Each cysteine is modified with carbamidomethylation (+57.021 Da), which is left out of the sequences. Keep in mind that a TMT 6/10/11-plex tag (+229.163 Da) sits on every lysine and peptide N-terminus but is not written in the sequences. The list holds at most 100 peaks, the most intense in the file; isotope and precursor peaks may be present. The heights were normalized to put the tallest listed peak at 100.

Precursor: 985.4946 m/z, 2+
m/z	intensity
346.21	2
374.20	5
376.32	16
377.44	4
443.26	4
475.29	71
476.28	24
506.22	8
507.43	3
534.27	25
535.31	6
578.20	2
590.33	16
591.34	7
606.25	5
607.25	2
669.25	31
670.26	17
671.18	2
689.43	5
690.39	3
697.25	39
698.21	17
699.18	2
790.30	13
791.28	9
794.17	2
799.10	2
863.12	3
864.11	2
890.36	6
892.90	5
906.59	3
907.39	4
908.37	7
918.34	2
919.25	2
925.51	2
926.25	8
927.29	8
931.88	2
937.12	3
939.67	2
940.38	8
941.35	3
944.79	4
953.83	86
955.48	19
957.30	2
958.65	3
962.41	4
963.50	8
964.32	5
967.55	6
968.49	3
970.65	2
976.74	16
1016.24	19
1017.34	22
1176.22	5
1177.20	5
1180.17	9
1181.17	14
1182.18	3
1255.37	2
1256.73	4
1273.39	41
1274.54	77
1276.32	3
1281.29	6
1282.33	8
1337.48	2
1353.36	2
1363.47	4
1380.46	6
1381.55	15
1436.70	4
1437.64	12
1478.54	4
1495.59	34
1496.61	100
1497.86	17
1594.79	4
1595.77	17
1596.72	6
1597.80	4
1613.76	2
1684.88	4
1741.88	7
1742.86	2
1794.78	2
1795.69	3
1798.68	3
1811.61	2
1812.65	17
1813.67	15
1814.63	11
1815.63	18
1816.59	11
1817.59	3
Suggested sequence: GSCYPCPETVDVK (prob. 99%)
Elemental formula: C79[13C]8H138N18[15N]2O27S2; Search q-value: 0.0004; Species: Homo sapiens; Order taken from the database: G1-S2, P5-T9
Peak assignments: y2 at 475.29; y9 at 1273.39; b4 at 697.25; b11 at 1495.59; a4 at 669.25; b3 at 534.27; y2 M+1 at 476.28; b4 M+1 at 698.21; y1 at 376.32; p-H2O 2+ at 976.74; y3 at 590.33; a3 at 506.22; y3 M+1 at 591.34; b10 at 1380.46; b3 M+1 at 535.31; y4 at 689.43; b2 at 374.20; y1 M+1 at 377.44; b12 at 1594.79; y10 at 1436.70; a2 at 346.21

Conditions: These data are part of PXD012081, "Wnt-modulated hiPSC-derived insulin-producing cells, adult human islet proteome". Sample organism: Homo sapiens. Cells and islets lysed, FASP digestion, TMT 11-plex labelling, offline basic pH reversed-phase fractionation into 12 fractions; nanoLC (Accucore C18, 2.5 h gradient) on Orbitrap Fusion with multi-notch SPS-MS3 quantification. Enzymatic digestion was performed using trypsin. Mass spectrometer Orbitrap Fusion, fragmentation CID. MS2 resolution: low (0.5 m/z tolerance).